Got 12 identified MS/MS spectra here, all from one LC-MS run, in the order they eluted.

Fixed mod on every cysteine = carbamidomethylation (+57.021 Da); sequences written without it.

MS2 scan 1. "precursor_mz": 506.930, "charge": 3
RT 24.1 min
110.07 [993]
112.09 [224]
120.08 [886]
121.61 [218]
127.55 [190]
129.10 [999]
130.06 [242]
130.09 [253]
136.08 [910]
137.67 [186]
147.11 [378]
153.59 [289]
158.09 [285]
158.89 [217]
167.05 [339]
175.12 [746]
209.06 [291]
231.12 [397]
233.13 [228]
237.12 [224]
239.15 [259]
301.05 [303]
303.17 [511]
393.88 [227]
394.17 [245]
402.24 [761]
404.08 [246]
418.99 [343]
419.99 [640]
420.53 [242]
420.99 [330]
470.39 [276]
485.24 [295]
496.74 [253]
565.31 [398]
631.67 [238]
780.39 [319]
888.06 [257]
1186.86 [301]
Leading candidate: QKHPTFNTYVQR (confidence 0.90)
Monoisotopic mass: 1517.7739 Da; Neutral mass: 1517.768 Da
Peak identities:
175.12 → y1
303.17 → y2
402.24 → y3
565.31 → y4
158.09 → y1-NH3
239.15 → b2-H2O
110.07 → H immonium
112.09 → R-NH3 immonium
120.08 → F immonium
136.08 → Y immonium

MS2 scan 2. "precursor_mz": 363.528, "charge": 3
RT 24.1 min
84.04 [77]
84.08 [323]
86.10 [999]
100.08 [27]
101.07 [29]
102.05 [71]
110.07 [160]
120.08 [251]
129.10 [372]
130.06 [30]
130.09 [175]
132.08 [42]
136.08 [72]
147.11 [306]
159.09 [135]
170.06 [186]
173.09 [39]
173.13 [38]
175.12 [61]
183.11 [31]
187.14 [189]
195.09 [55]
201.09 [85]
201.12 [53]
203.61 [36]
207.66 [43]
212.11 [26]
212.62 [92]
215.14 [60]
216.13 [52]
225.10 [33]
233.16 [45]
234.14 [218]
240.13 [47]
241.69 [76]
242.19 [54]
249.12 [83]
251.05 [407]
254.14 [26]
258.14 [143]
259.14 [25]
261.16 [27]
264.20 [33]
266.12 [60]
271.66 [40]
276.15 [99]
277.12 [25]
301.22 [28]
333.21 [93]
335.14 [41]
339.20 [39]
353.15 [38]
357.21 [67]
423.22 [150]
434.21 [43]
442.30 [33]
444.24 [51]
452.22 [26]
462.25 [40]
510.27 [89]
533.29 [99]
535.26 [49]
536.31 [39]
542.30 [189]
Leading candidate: AGHSVTLFEK (confidence 0.99)
Monoisotopic mass: 1087.5662 Da; Neutral mass: 1087.562 Da
Peak identities:
147.11 → y1
276.15 → y2
423.22 → y3
212.11 → y3++
536.31 → y4
266.12 → b3
353.15 → b4
452.22 → b5
129.10 → y1-H2O
130.09 → y1-NH3
258.14 → y2-H2O
130.06 → y2-NH3++
335.14 → b4-H2O
434.21 → b5-H2O
535.26 → b6-H2O
101.07 → a2
84.04 → E-H2O immonium
84.08 → K-NH3 immonium
86.10 → L/I immonium
102.05 → E immonium
110.07 → H immonium
120.08 → F immonium
Another precursor seems to contribute: IKTVIAEVSK (3+, m/z 363.23): y2 234.14, b2 242.19, y3 333.21, b4 442.30, y4 462.25, y5 533.29

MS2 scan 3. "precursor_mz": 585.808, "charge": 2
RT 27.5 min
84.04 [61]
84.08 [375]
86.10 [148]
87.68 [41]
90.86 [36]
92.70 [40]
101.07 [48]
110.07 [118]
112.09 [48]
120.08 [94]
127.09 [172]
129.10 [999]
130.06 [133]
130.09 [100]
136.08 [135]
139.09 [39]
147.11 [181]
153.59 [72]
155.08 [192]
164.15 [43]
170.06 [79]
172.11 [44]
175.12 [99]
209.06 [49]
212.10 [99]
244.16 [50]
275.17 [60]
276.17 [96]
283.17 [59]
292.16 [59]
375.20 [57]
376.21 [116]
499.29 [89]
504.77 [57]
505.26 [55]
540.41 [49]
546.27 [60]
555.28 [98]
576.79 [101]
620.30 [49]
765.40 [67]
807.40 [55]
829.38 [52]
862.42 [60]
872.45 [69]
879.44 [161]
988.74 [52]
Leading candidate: YKNFLETQK (confidence 0.99)
Monoisotopic mass: 1169.6081 Da; Neutral mass: 1169.601 Da
Peak identities:
147.11 → y1
275.17 → y2
376.21 → y3
505.26 → y4
765.40 → y6
292.16 → b2
129.10 → y1-H2O
130.09 → y1-NH3
862.42 → y7-NH3
879.44 → b7-NH3
576.79 → precursor-H2O++
375.20 → internal NFL
84.04 → E-H2O immonium
84.08 → K-NH3 immonium
86.10 → L/I immonium
101.07 → Q immonium
120.08 → F immonium
136.08 → Y immonium

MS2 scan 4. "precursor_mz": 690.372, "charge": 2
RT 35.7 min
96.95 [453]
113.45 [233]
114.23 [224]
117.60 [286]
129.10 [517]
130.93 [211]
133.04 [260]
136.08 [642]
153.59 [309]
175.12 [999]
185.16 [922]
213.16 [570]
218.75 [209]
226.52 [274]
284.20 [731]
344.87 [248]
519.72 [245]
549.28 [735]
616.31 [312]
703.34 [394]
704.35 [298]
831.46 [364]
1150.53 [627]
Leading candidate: VLAVYREPYGGR (confidence 0.90)
Monoisotopic mass: 1378.7357 Da; Neutral mass: 1378.729 Da
Peak identities:
175.12 → y1
549.28 → y5
213.16 → b2
284.20 → b3
185.16 → a2
136.08 → Y immonium

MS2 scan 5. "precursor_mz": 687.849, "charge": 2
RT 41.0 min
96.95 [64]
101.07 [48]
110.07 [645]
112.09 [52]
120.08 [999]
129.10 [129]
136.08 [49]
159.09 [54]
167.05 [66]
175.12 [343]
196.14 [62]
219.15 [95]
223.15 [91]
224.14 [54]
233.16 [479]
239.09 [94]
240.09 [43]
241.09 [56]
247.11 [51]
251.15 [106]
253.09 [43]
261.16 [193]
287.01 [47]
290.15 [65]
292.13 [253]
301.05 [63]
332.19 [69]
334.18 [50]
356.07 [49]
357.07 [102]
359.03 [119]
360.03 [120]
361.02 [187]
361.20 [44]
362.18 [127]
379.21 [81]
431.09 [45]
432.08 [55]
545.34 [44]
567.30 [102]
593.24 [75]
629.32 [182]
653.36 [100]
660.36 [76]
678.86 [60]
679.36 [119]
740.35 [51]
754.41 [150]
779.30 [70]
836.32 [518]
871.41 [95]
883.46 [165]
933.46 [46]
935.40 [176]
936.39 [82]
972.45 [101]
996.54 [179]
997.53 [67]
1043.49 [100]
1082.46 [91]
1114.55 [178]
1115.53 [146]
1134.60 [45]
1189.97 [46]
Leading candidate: FIAATNQPLEDR (confidence 0.90)
Monoisotopic mass: 1373.6939 Da; Neutral mass: 1373.683 Da
Peak identities:
175.12 → y1
290.15 → y2
629.32 → y5
871.41 → y7
1043.49 → y9
1114.55 → y10
261.16 → b2
332.19 → b3
740.35 → y6-NH3
233.16 → a2
101.07 → Q immonium
112.09 → R-NH3 immonium
120.08 → F immonium
Another precursor seems to contribute: SGFFVGGESCNGR (2+, m/z 687.30): b3 292.13, y5 593.24, y7 779.30, y8 836.32, y9 935.40, y10 1082.46

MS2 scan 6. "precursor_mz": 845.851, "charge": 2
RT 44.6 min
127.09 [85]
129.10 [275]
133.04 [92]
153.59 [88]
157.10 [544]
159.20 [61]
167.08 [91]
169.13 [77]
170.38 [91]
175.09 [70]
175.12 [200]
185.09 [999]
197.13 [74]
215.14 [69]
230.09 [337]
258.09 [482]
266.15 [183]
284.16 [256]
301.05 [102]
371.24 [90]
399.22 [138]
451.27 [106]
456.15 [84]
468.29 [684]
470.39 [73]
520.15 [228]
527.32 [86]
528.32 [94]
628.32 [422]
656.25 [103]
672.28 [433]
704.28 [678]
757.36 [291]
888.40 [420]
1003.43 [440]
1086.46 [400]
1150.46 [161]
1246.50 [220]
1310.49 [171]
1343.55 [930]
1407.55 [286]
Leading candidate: SPVPCM(ox)DMECPPVR (confidence 0.99)
Monoisotopic mass: 1689.6983 Da; Neutral mass: 1689.687 Da
Peak identities:
175.12 → y1
371.24 → y3
468.29 → y4
628.32 → y5
757.36 → y6
888.40 → y7
1003.43 → y8
1150.46 → y9
1310.49 → y10
1407.55 → y11
704.28 → y11++
185.09 → b2
284.16 → b3
451.27 → y4-NH3
1086.46 → y9-CH4SO
1246.50 → y10-CH4SO
1343.55 → y11-CH4SO
672.28 → y11-CH4SO++
167.08 → b2-H2O
266.15 → b3-H2O
157.10 → a2
169.13 → internal PV-CO
197.13 → internal PV
230.09 → internal PC-CO
258.09 → internal PC
520.15 → internal PCM(ox)D
133.04 → C(cam) immonium

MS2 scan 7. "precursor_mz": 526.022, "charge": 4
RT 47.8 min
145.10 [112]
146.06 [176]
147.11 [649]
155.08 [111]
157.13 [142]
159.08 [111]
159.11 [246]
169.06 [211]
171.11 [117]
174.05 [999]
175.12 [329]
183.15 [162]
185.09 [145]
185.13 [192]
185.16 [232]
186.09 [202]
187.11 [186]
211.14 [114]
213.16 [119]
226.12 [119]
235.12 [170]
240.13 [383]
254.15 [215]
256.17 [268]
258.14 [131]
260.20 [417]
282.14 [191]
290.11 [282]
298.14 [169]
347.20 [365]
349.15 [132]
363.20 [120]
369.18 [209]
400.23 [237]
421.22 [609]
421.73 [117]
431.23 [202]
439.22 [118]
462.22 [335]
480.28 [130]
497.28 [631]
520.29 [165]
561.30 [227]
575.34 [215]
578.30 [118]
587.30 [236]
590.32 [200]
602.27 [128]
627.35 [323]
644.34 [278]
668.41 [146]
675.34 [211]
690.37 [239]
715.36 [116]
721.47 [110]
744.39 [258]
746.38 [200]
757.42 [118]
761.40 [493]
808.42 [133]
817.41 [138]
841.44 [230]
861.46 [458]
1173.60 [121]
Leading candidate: QGLASVEKDPSQPHFGYIK (confidence 0.90)
Monoisotopic mass: 2100.0640 Da; Neutral mass: 2100.059 Da
Peak identities:
147.11 → y1
260.20 → y2
480.28 → y4
627.35 → y5
861.46 → y7
431.23 → y7++
1173.60 → y10
587.30 → y10++
186.09 → b2
578.30 → y10-H2O++
169.06 → b2-NH3
282.14 → b3-NH3
439.22 → b5-H2O
240.13 → internal ASV-H2O
258.14 → internal ASV
602.27 → internal PHFGY
Another precursor seems to contribute: KFPEAALAANVDTAR (3+, m/z 525.28): y1 175.12, y3 347.20, y5 561.30, b6 644.34, y6 675.34, y7 746.38, b7 757.42, y8 817.41

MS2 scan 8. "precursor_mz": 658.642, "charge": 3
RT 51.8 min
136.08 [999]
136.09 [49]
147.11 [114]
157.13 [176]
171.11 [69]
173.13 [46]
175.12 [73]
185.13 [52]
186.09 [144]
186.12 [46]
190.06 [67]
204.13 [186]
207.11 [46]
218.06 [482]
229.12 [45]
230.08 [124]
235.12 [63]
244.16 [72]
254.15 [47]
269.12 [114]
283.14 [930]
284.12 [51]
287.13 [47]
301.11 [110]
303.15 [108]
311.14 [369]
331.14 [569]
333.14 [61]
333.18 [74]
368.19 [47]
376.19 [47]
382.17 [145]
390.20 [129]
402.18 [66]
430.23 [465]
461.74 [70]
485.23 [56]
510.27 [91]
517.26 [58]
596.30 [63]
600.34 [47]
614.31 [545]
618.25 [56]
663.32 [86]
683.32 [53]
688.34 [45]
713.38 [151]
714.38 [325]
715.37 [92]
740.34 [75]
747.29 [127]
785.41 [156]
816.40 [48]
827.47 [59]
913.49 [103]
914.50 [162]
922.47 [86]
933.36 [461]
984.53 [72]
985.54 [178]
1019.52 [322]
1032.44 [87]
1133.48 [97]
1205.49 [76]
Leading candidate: FYAIDNACPHAGGPLGEGK (confidence 0.99)
Monoisotopic mass: 1972.9101 Da; Neutral mass: 1972.904 Da
Peak identities:
147.11 → y1
204.13 → y2
333.18 → y3
390.20 → y4
600.34 → y6
714.38 → y8
785.41 → y9
922.47 → y10
461.74 → y10++
1019.52 → y11
510.27 → y11++
740.34 → y15++
311.14 → b2
382.17 → b3
186.12 → y2-H2O
283.14 → a2
157.13 → internal AI-CO
171.11 → internal LG
185.13 → internal AI
186.09 → internal NA
229.12 → internal ID
230.08 → internal DN
235.12 → internal PH
301.11 → internal DNA
136.08 → Y immonium
Another precursor seems to contribute: CGLASIVPSPGEK (2+, m/z 657.84): b2 218.06, b3 331.14, b4 402.18, y4 430.23, y5 517.26, y6 614.31, y7 713.38, y10 984.53

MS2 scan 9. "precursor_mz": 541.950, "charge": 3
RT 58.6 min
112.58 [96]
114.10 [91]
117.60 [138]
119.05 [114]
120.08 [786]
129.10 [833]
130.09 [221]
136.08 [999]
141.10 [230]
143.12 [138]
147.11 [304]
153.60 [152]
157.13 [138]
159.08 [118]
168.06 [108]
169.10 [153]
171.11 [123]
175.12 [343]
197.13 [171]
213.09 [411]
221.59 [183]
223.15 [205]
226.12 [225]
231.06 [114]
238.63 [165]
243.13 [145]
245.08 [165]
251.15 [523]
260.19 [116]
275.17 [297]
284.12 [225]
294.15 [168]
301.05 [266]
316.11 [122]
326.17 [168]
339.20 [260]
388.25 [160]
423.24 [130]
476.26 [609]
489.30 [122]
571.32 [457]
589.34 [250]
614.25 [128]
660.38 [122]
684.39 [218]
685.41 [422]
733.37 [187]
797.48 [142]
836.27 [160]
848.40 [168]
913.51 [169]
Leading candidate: HLPQLAADELELM(ox)K (confidence 0.90)
Monoisotopic mass: 1622.8338 Da; Neutral mass: 1622.828 Da
Peak identities:
147.11 → y1
294.15 → y2
251.15 → b2
476.26 → b4
238.63 → b4++
589.34 → b5
660.38 → b6
129.10 → y1-H2O
130.09 → y1-NH3
223.15 → a2
316.11 → internal ADE
339.20 → internal LPQ

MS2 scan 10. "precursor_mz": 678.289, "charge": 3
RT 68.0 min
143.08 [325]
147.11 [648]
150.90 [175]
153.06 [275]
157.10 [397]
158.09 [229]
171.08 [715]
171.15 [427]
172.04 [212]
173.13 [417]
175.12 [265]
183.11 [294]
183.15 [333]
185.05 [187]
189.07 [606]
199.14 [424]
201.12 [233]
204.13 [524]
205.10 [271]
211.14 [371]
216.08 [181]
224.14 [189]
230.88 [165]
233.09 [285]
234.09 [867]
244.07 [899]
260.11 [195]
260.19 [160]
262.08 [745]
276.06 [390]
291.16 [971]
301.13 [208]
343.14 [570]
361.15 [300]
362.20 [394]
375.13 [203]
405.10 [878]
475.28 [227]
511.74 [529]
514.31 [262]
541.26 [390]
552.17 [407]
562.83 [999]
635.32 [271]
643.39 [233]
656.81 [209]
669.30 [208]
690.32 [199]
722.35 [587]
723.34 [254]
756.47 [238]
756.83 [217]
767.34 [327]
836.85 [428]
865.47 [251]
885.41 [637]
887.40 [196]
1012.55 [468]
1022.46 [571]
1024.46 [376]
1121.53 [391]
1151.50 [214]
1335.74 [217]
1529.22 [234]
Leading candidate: CTVCDEFVHYSCLASGK (confidence 0.99)
Monoisotopic mass: 2031.8489 Da; Neutral mass: 2031.845 Da
Peak identities:
147.11 → y1
204.13 → y2
291.16 → y3
362.20 → y4
475.28 → y5
635.32 → y6
722.35 → y7
885.41 → y8
1022.46 → y9
511.74 → y9++
1121.53 → y10
836.85 → y14++
262.08 → b2
361.15 → b3
690.32 → y12-H2O++
244.07 → b2-H2O
343.14 → b3-H2O
234.09 → a2
375.13 → internal VCD
405.10 → internal CDE
552.17 → internal CDEF

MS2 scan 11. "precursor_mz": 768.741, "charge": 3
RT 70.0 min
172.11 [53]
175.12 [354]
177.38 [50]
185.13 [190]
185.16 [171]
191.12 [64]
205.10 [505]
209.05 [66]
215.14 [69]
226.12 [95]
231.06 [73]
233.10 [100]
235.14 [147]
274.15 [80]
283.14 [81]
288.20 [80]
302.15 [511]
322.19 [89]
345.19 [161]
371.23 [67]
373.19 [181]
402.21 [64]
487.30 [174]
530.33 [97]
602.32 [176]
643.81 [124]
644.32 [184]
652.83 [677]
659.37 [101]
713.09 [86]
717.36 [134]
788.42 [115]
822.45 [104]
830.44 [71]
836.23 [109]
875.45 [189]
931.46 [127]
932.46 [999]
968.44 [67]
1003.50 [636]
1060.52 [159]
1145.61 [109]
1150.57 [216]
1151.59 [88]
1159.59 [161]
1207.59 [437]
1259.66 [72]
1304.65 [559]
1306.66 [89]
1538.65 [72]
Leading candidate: AIVDFDKGTVVVETLDDKSPR (confidence 0.90)
Monoisotopic mass: 2303.2009 Da; Neutral mass: 2303.201 Da
Peak identities:
175.12 → y1
487.30 → y4
602.32 → y5
830.44 → y7
1060.52 → y9
1159.59 → y10
822.45 → y15++
185.13 → b2
1145.61 → b11
Another precursor seems to contribute: TMPGFAGSEEELLR (2+, m/z 768.87): b2 233.10, y2 288.20, y4 530.33, y5 659.37, y7 875.45, y8 932.46, y9 1003.50, y10 1150.57, y11 1207.59, y12 1304.65

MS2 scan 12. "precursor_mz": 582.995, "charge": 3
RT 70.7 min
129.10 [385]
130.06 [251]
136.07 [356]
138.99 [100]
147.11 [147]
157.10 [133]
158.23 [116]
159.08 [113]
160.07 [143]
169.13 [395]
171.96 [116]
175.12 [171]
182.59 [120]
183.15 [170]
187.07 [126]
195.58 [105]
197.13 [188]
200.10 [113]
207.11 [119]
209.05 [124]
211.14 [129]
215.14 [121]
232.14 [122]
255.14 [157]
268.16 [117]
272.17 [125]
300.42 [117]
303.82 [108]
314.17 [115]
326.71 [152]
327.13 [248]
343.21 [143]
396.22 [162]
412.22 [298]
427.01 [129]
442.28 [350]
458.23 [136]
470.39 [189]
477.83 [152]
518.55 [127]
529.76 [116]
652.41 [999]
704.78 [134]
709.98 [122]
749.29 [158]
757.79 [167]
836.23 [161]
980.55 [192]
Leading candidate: EGTGLIPVAQEPLVAPR (confidence 0.99)
Monoisotopic mass: 1745.9676 Da; Neutral mass: 1745.963 Da
Peak identities:
175.12 → y1
272.17 → y2
343.21 → y3
442.28 → y4
652.41 → y6
326.71 → y6++
980.55 → y9
187.07 → b2
458.23 → b5
255.14 → y2-NH3
327.13 → b4-H2O
159.08 → a2
268.16 → internal PVA
396.22 → internal PVAQ

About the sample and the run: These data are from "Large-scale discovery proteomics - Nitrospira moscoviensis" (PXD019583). Biological source: Nitrospira moscoviensis. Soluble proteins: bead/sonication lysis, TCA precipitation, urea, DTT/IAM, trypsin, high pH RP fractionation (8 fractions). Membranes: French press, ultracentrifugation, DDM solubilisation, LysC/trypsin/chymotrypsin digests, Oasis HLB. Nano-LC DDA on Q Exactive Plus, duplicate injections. Recorded for this sample: run type: fraction series; strain: M-1; genome: NZ_CP011801.1; material: cells; medium: NOB mineral salts medium with nitrite; setting: membrane bioreactor, steady state; extract: soluble protein fraction, high pH reversed-phase fractionated; fraction: high pH fraction 4. The digestion used trypsin.